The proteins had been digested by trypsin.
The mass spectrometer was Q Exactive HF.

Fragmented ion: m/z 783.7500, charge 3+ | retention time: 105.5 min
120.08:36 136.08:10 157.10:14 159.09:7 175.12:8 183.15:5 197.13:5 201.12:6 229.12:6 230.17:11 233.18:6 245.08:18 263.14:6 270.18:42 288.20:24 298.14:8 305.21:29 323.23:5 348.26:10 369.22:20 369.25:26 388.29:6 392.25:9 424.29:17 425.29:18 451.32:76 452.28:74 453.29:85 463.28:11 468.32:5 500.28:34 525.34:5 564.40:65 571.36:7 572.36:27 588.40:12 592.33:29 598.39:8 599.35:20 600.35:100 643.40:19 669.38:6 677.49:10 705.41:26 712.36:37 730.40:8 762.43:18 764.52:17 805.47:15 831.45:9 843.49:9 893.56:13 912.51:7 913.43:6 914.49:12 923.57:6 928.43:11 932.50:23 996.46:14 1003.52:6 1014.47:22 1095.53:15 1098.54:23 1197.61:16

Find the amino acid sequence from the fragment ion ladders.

The neutral mass of the precursor (m/z 783.7500, 3+) is 2348.228 Da.

Start at 19.018 (water plus a proton) and follow the y series from the C-terminus:
y1 451.32: +432.30 = K(+304.21)
y2 564.40: +113.08 = L/I
y3 677.49: +113.09 = L/I
y4 764.52: +87.03 = S
y5 893.56: +129.04 = E
Step from the final y ion to the whole peptide (MH+): 1455.68 = an open gap

Start at 1.007 (a proton) and follow the b series from the N-terminus:
b1 392.25: +391.24 = S with the terminal +304.21
b2 463.28: +71.03 = A
b3 592.33: +129.05 = E
b4 705.41: +113.08 = L/I
b5 762.43: +57.02 = G
b6 913.43: +151.00 = C(+47.98)
b7 1014.47: +101.04 = T

Across the two ladders, b 1014.47 to the complement of y 893.56: 442.21 = an open gap

Partial sequence: [+304.2071]-SAELGC[+47.9847]T[442.21]ESLLK[+304.2071]. Mass does not tell L from I, so L stands for either.

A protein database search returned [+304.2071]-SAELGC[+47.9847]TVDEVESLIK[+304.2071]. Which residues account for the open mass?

Gap 442.21 -> VDEV (442.206)
Whole peptide: calculated 2348.228 Da, measured 2348.228.

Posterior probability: 0.90
Annotation:
ion	m/z
y1 +K[+304.2071]	451.32
y2 +I	564.40
y3 +L	677.49
y4 +S	764.52
y5 +E	893.56
b1 +[+304.2071]-S	392.25
b2 +A	463.28
b3 +E	592.33
b4 +L	705.41
b5 +G	762.43
b6 +C[+47.9847]	913.43
b7 +T	1014.47
b7-H2O	996.46
b8-H2O	1095.53
tag ion	305.21